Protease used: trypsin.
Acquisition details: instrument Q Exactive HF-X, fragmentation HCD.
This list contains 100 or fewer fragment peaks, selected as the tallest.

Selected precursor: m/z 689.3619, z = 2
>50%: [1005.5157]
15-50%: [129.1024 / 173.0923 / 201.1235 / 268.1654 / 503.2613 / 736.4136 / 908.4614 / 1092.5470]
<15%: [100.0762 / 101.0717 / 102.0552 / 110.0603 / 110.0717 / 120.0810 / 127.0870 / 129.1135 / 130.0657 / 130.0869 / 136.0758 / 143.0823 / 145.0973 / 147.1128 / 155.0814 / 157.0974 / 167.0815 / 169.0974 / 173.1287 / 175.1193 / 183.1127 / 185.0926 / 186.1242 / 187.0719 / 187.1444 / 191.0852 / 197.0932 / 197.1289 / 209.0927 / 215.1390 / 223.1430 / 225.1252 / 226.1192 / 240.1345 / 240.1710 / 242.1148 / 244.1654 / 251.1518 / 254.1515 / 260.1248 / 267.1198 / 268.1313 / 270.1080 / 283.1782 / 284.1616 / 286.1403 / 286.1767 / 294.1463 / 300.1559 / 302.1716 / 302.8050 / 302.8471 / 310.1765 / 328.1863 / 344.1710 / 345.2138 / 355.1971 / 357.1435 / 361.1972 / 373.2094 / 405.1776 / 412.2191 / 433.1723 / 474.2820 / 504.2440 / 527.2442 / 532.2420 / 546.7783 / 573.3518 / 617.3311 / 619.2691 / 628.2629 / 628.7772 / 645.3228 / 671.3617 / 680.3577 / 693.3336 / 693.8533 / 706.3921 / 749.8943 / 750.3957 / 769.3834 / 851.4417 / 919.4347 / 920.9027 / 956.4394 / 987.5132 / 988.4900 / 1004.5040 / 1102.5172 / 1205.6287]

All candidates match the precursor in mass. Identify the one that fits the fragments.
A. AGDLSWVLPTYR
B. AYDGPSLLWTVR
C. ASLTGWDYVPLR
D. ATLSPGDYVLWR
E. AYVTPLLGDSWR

Selected: D, ATLSPGDYVLWR.

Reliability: 0.99
Ion assignments: 175.1193 y1, 361.1972 y2, 474.2820 y3, 573.3518 y4, 736.4136 y5, 851.4417 y6, 908.4614 y7, 1005.5157 y8, 503.2613 y8^2+, 1092.5470 y9, 546.7783 y9^2+, 1205.6287 y10, 173.0923 b2, 286.1767 b3, 373.2094 b4, 344.1710 y2-17, 987.5132 y8-18, 988.4900 y8-17, 155.0814 b2-18, 268.1654 b3-18, 355.1971 b4-18, 145.0973 a2, 345.2138 a4, 680.3577 precursor-18^2+, 157.0974 int(SP-28), 167.0815 int(SP-18), 173.1287 int(LS-28), 183.1127 int(LS-18), 185.0926 int(SP), 187.1444 int(TL-28), 197.1289 int(TL-18), 201.1235 int(LS), 215.1390 int(TL), 242.1148 int(SPG), 270.1080 int(PGD), 284.1616 int(TLS-18), 302.1716 int(TLS), 357.1435 int(SPGD), 433.1723 int(PGDY), 532.2420 int(PGDYV), 645.3228 int(PGDYVL), 129.1135 imm. R, 136.0758 imm. Y